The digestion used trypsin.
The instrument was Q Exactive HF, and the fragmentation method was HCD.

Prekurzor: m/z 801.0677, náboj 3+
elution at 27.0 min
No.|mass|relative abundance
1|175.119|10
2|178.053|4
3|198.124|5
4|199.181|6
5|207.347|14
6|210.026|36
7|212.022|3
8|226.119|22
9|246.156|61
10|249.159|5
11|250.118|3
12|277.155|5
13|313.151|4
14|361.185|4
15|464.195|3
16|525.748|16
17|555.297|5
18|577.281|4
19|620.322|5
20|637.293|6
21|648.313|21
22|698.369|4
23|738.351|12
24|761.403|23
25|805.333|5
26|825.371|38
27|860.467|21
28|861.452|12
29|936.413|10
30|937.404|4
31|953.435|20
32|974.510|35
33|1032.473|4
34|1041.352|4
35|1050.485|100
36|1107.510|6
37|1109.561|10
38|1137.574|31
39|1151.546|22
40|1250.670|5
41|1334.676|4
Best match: IYYHALVNYLTPQSTFEDAR
Probability: 0.99
Mods: none; Molecular formula: C111H161N27O33; Calculated monoisotopic mass: 2400.1750 Da; Bonds covered: 16 of 19; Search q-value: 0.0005; Measured neutral mass: 2400.181 Da
Assigned peaks: 175.119: y1, 246.156: y2, 361.185: y3, 637.293: y5, 738.351: y6, 825.371: y7, 953.435: y8, 1050.485: y9, 525.748: y9++, 1151.546: y10, 277.155: b2, 577.281: b4, 648.313: b5, 761.403: b6, 860.467: b7, 974.510: b8, 1137.574: b9, 1250.670: b10, 936.413: y8-NH3, 1032.473: y9-H2O, 1334.676: b11-NH3, 249.159: a2, 620.322: a5, 198.124: int PQ-CO, 226.119: int PQ, 313.151: int PQS, 464.195: int YYH